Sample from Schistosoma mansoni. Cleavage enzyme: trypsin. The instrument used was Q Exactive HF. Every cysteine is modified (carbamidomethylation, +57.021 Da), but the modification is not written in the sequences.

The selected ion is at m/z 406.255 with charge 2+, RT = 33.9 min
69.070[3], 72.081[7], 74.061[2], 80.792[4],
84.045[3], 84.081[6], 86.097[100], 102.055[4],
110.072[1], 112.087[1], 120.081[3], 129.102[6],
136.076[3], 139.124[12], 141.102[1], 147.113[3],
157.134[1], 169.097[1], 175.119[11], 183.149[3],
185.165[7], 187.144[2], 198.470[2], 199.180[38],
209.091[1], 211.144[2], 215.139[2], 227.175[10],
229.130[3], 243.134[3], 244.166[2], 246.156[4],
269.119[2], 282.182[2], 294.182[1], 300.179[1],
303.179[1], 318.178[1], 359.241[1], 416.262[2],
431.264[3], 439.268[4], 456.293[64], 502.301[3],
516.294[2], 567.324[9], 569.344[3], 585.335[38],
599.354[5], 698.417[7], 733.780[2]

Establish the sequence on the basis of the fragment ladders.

A neutral mass of 810.495 Da follows from the precursor at m/z 406.255 with charge 2+.

The y series is read from the C-terminus and starts from water plus a proton (19.018):
y1 175.119: +156.101 = R
y2 246.156: +71.037 = A
y3 359.241: +113.085 = L/I
y4 456.293: +97.052 = P
y5 585.335: +129.042 = E
y6 698.417: +113.082 = L/I
The gap from the last y ion to the whole peptide (MH+) is 113.09, which corresponds to L/I

Spectrum assigned to IIEPIAR (calc. 810.496 Da). The masses do not tell L from I, so that choice is not read from the ladders.

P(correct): 98%
Peak assignments:
* 84.045 = E-H2O immonium
* 86.097 = L/I immonium
* 102.055 = E immonium
* 112.087 = R-NH3 immonium
* 175.119 = y1+
* 183.149 = int(PI-CO)
* 199.180 = a2+
* 211.144 = int(PI)
* 215.139 = int(IE-CO)
* 227.175 = b2+
* 229.130 = y2-NH3+
* 243.134 = int(IE)
* 246.156 = y2+
* 282.182 = int(PIA)
* 359.241 = y3+
* 439.268 = y4-NH3+
* 456.293 = y4+
* 567.324 = y5-H2O+
* 585.335 = y5+
* 698.417 = y6+